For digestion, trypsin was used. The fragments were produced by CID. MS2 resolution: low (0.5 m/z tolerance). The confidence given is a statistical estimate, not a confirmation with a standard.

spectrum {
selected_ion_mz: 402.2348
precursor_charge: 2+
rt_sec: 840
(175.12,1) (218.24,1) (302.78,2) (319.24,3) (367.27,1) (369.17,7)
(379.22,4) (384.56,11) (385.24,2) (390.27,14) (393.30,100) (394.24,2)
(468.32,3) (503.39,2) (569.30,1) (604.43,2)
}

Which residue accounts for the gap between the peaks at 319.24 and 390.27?
Gap of 71.03 observed, consistent with residue mass 71.04 for alanine (A).

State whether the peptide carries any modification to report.
None to report.

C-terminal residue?
Lysine, i.e. K.

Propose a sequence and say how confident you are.
QATIATAK [firm]

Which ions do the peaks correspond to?
p-H2O²⁺ 393.30, y4 390.27, y3 319.24, b5-NH3 468.32, y6 604.43, b6-NH3 569.30, y2 218.24